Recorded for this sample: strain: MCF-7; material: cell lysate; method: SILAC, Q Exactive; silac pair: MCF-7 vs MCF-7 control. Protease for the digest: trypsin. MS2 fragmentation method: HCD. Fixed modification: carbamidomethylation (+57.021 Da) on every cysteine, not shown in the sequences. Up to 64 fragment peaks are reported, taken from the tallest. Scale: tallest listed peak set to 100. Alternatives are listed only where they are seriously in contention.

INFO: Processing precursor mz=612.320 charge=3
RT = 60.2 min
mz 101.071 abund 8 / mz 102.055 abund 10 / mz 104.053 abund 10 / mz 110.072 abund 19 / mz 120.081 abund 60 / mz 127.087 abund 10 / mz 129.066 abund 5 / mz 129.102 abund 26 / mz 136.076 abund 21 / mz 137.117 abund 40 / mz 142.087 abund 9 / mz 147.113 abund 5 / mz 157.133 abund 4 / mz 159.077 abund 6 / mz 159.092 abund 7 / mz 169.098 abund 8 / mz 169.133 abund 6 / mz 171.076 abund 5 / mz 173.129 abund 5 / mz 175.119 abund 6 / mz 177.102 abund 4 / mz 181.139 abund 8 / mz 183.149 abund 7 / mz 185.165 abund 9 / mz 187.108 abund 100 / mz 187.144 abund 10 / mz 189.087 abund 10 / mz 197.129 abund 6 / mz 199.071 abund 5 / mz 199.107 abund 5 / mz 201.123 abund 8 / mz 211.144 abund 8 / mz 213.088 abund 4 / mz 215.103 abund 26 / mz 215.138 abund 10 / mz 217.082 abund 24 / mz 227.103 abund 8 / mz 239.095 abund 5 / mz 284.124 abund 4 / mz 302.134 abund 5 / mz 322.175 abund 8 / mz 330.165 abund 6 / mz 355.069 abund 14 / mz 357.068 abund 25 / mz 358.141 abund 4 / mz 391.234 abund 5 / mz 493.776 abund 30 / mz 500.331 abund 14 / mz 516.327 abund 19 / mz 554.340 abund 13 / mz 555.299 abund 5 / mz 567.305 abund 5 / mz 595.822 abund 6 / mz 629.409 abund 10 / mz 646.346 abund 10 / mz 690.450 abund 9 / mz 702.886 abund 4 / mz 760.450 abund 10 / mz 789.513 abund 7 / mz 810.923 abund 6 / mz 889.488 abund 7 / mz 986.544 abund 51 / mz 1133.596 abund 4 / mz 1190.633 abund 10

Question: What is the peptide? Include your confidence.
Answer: DVSELTGFPEMLGGRVK - 0.99

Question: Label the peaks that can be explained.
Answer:
m/z 102.055: Imm-E
m/z 104.053: Imm-M
m/z 120.081: Imm-F
m/z 129.102: y1-H2O
m/z 147.113: y1
m/z 159.077: int(TG)
m/z 187.108: a2
m/z 187.144: int(LT-CO)
m/z 189.087: int(SE-CO)
m/z 197.129: int(LT-H2O)
m/z 199.071: int(SE-H2O)
m/z 199.107: int(PE-CO)
m/z 215.103: b2
m/z 215.138: int(LT)
m/z 217.082: int(SE)
m/z 227.103: int(PE)
m/z 284.124: b3-H2O
m/z 302.134: b3
m/z 330.165: int(SEL)
m/z 358.141: int(PEM)
m/z 493.776: y9²⁺
m/z 516.327: y5
m/z 567.305: y10²⁺
m/z 595.822: y11²⁺
m/z 629.409: y6
m/z 646.346: y12²⁺
m/z 702.886: y13²⁺
m/z 760.450: y7
m/z 810.923: y15²⁺
m/z 889.488: y8
m/z 986.544: y9
m/z 1190.633: y11